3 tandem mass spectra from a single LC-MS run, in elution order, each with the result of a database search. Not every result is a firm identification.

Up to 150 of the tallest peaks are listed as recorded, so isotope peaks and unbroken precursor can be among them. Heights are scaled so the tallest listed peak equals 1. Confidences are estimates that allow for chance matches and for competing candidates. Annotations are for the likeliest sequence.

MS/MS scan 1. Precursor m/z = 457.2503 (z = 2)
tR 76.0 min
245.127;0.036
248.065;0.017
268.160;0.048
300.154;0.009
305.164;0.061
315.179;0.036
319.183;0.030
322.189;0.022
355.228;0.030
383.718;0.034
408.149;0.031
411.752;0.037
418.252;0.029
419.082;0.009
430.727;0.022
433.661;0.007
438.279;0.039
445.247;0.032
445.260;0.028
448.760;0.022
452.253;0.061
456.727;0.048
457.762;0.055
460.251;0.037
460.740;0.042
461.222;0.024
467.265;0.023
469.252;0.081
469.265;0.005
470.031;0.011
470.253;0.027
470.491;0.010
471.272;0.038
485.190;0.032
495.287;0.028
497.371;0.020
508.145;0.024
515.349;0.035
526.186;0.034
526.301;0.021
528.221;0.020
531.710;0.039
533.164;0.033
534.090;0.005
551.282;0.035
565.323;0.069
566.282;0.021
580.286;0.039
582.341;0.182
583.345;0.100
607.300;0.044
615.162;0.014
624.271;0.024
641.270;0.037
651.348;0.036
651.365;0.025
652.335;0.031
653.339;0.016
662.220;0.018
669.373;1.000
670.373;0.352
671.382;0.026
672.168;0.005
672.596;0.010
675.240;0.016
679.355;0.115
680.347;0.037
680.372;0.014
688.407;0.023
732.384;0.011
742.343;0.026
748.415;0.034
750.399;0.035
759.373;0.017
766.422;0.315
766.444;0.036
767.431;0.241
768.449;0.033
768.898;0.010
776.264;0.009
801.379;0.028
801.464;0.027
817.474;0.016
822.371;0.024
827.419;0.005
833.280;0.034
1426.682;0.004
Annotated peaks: no ion series assigned
Candidate sequences: unassigned

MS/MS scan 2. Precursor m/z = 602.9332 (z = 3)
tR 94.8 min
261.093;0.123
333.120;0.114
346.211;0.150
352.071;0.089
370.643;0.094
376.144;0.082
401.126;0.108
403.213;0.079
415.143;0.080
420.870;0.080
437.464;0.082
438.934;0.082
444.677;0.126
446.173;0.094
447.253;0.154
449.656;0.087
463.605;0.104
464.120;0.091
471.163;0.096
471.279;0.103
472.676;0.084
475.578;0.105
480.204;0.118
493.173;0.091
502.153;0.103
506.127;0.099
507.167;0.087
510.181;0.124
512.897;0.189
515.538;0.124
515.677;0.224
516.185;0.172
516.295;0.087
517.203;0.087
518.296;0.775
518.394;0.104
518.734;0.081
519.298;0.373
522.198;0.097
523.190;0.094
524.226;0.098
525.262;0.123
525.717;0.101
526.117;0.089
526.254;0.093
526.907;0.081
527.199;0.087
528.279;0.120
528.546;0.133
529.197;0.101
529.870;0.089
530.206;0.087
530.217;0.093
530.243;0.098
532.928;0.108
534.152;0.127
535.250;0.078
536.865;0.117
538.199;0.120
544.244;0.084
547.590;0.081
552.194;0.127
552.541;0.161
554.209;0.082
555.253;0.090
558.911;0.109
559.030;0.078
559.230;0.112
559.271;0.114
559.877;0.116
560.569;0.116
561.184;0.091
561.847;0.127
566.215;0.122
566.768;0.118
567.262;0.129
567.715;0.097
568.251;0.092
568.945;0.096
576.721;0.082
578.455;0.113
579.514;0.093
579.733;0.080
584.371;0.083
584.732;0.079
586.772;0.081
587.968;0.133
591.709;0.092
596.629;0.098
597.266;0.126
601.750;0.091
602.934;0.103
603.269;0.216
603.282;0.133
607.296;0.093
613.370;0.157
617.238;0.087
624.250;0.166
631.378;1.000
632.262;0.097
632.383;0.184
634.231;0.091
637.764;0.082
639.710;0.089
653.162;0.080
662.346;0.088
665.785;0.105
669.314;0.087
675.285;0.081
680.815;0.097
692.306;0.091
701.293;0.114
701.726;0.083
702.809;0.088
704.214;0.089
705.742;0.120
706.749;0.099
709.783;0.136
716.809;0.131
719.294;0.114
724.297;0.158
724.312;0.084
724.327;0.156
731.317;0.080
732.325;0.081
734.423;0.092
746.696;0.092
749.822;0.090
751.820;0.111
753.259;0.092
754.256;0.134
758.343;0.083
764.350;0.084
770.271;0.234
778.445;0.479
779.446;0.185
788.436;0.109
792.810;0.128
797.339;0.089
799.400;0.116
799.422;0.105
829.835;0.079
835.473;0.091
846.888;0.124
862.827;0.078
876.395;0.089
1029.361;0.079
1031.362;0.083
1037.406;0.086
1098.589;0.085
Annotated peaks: no ion series assigned
Candidate sequences: unknown

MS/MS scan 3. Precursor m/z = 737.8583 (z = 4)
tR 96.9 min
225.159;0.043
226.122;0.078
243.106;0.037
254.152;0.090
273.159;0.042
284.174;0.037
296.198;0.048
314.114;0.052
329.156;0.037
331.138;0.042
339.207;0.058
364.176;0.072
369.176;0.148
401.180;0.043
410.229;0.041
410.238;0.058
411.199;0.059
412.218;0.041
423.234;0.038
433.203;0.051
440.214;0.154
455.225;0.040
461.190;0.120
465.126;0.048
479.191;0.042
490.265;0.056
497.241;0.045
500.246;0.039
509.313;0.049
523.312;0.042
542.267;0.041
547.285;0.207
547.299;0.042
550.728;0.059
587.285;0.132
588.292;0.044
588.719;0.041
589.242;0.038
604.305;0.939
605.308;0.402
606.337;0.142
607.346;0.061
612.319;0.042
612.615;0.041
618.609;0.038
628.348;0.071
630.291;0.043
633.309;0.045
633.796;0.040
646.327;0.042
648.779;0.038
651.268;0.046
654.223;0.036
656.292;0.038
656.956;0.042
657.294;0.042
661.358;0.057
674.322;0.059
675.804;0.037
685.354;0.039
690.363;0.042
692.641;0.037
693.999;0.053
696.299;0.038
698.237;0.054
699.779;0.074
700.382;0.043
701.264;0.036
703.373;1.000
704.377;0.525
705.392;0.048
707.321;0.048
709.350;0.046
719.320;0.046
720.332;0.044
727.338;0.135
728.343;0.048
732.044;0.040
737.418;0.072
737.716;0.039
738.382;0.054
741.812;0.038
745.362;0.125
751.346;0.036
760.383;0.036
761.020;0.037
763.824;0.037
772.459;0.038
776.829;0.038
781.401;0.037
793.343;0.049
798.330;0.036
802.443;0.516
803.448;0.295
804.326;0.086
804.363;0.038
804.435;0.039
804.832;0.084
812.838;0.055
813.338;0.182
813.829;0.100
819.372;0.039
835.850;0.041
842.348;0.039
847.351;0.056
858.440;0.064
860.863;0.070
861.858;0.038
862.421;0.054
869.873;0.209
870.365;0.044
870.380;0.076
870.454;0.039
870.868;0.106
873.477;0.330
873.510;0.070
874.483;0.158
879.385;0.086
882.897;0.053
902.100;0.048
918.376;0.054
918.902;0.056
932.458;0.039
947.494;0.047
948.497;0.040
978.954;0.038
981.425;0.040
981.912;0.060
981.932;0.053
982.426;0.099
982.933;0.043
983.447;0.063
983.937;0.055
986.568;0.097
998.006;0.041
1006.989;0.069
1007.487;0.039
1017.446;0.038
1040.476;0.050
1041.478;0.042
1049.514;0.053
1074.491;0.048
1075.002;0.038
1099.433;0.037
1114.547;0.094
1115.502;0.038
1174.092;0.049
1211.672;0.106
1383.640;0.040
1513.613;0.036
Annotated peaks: no ion series assigned
Candidate sequences: unassigned

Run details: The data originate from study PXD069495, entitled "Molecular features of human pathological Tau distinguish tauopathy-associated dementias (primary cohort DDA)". Derived from Homo sapiens. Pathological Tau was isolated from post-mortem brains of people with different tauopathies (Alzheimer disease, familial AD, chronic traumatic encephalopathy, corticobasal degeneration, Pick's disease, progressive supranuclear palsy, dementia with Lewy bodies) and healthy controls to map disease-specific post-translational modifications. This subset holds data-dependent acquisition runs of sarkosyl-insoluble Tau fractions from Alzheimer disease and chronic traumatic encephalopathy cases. Conditions of this sample: material: cerebral cortex; clinical group: Alzheimer disease; extract: sarkosyl-insoluble fraction. Proteins were subjected to digestion with trypsin. Instrument: timsTOF Pro.